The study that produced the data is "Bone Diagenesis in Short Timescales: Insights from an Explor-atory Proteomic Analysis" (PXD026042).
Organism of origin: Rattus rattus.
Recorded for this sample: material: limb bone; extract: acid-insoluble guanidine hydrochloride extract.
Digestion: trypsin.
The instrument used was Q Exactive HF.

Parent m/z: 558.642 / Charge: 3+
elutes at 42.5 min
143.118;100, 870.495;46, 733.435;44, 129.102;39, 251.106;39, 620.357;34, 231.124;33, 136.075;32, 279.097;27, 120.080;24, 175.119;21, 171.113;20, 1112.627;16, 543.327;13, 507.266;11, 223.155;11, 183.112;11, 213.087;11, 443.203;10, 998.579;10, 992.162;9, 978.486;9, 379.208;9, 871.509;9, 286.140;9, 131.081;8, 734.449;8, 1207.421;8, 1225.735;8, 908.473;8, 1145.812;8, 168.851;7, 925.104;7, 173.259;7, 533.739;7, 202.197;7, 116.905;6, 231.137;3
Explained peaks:
mz,ion
175.119,y1 +R
379.208,y3 +GF
507.266,y4 +Q
620.357,y5 +L
733.435,y6 +L
870.495,y7 +H
998.579,y8 +K
1112.627,y9 +N
171.113,b2 +AV
286.140,b3 +D
143.118,a2
279.097,internal-DY
120.080,immonium F
136.075,immonium Y
Match: AVDYLNKHLLQGFR (prob. 99%)
Modified residues: none
Elemental formula: C77H120N22O20
Monoisotopic mass: 1672.9049 Da
Matched intensity: 58%
Bonds covered: 10 of 13
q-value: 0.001
Source protein: Alpha-2-HS-glycoprotein (Ahsg, P24090)
Observed mass: 1672.904 Da
Peptide ends: one end was not made by the enzyme
Residues whose order the peaks leave open: A1-V2, Y4-L5, G12-F13